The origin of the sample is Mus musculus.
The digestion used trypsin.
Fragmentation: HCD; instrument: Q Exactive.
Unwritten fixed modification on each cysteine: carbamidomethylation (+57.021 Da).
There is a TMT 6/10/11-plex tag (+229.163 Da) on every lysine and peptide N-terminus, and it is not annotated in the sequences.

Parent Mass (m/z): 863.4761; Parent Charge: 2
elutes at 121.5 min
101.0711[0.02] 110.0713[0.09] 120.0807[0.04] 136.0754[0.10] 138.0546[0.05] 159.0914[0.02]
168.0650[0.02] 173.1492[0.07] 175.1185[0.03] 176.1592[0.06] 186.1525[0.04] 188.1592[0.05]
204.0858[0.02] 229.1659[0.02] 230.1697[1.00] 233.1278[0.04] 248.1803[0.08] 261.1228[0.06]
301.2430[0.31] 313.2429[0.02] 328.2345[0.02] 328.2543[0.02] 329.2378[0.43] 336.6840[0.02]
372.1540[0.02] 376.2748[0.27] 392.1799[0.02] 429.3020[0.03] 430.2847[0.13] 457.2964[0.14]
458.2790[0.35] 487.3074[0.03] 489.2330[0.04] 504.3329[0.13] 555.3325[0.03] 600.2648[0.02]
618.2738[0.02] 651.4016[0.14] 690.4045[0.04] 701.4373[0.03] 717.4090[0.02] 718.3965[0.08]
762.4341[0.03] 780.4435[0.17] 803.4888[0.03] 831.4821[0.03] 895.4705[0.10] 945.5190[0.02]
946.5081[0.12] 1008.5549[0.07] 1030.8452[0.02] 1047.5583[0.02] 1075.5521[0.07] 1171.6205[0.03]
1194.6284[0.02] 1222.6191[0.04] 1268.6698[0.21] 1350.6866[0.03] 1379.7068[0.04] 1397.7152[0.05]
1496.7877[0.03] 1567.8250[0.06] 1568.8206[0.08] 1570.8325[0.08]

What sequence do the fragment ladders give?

Precursor (2+) at m/z 863.4761: neutral mass 1724.938 Da.

Series: y; read from: C-terminus; start: water plus a proton (19.018):
y1 376.2748: +357.2570 = K(+229.16)
y2 504.3329: +128.0581 = Q
y3 651.4016: +147.0687 = F
y4 780.4435: +129.0419 = E
y5 895.4705: +115.0270 = D
y6 1008.5549: +113.0844 = L/I
y7 1171.6205: +163.0656 = Y
y8 1268.6698: +97.0493 = P
y9 1397.7152: +129.0454 = a mass that would fit E
Between the last y ion and the whole peptide (MH+): 328.23 = V with the terminal +229.16

Take a proton (1.007) as the start and read the b series from the N-terminus:
b1 329.2378: +328.2305 = V with the terminal +229.16
b2 458.2790: +129.0412 = a mass that would fit E
b3 555.3325: +97.0535 = P
b4 718.3965: +163.0640 = Y
b5 831.4821: +113.0856 = L/I
b6 946.5081: +115.0260 = D
b7 1075.5521: +129.0440 = E
b8 1222.6191: +147.0670 = F
b9 1350.6866: +128.0675 = Q
From the last b ion up to MH+ less water: 357.25 = K(+229.16)

These singly charged ions give only part of the sequence: V[129.0412]PYLDEFQK. Leu and Ile weigh the same, so both are written L.

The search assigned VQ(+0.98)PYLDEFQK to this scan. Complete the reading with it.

129.0412 Da is Q(+0.98), whose residues add up to 129.043.
The whole peptide comes to 1724.939 Da, against 1724.938 measured.

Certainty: 99%
Peak labels:
376.2748 y1
504.3329 y2
651.4016 y3
780.4435 y4
895.4705 y5
1008.5549 y6
1171.6205 y7
1268.6698 y8
1397.7152 y9
329.2378 b1
458.2790 b2
555.3325 b3
718.3965 b4
831.4821 b5
946.5081 b6
1075.5521 b7
1222.6191 b8
1350.6866 b9
487.3074 y2-NH3
762.4341 y4-H2O
1379.7068 y9-H2O
301.2430 a1
430.2847 a2
690.4045 a4
803.4888 a5
1047.5583 a7
1194.6284 a8
233.1278 int(PY-CO)
261.1228 int(PY)
392.1799 int(YLD)
489.2330 int(PYLD)
618.2738 int(PYLDE)
101.0711 immonium Q
120.0807 immonium F
136.0754 immonium Y
230.1697 intact tag